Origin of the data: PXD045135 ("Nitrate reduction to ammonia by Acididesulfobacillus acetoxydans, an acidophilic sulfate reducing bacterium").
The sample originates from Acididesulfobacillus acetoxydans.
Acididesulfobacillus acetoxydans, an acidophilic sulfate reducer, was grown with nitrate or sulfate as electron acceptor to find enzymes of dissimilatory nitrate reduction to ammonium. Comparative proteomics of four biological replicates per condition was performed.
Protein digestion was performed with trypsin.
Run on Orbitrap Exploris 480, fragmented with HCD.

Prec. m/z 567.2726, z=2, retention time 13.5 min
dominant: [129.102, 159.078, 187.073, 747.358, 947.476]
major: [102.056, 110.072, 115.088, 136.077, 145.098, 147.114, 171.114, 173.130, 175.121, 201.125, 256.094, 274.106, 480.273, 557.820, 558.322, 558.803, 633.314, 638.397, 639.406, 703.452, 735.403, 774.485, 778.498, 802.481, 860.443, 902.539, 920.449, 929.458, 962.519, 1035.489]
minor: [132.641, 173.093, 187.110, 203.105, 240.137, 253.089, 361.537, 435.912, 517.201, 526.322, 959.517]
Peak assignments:
y1 +K: 147.114
y5: 633.314
y6 +N: 747.358
y7 +I: 860.443
y8 +S: 947.476
b2 +DA: 187.073
b3 +S: 274.106
y1-H2O: 129.102
y8-H2O: 929.458
b3-H2O: 256.094
a2: 159.078
imm(E): 102.056
Best hit: DASINDEIEK, probability 99%
Modified residues: none; Matched intensity: 43%; Bond coverage: 5 of 9; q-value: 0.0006; From protein: UvrABC system protein B (uvrB, A0A8S0XAC8); Species: Acididesulfobacillus acetoxydans; Measured neutral mass: 1132.531 Da; Residues whose order the peaks leave open: D1-A2, D6-E9